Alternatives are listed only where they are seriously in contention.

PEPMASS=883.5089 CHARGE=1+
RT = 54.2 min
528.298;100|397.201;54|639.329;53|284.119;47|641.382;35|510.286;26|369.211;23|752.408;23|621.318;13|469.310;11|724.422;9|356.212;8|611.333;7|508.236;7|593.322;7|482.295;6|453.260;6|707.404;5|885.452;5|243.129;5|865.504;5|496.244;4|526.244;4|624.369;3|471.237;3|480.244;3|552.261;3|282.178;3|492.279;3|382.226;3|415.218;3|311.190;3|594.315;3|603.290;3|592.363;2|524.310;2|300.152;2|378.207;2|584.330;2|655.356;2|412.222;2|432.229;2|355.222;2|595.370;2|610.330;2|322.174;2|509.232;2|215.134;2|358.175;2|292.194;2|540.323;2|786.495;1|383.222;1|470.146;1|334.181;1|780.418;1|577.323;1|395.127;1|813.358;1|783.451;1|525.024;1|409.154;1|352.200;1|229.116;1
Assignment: LELPADLL, probability 0.99
Calculated monoisotopic mass: 882.5062 Da; Precursor error: -5.2 ppm; Share of listed intensity explained: 73%; Backbone bonds with an ion: 6 of 7; Protein match: Sterile alpha motif domain-containing protein 11 (SAMD11, Q96NU1); Species: Homo sapiens
Labelled peaks: 528.298 = y5 | 641.382 = y6 | 243.129 = b2 | 356.212 = b3 | 453.260 = b4 | 524.310 = b5 | 639.329 = b6 | 752.408 = b7 | 510.286 = y5-H2O | 621.318 = b6-H2O | 215.134 = a2 | 611.333 = a6 | 724.422 = a7 | 865.504 = parent-H2O | 229.116 = int DL | 282.178 = int LPA | 284.119 = int PAD | 300.152 = int ADL | 397.201 = int LPAD

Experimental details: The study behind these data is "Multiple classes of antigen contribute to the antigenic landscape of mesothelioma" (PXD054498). The sample originates from Homo sapiens. Pleural effusion cells lysed; HLA class I complexes immunoprecipitated with W6/32 on Protein A resin, eluted with 10% acetic acid, filtered through a 5 kDa cutoff; Evosep One Whisper 20 SPD, timsTOF Pro 2 DDA with iRT peptides. Note that the peptides were measured with no protease digestion. Analysis was carried out on Bruker Daltonics timsTOF series.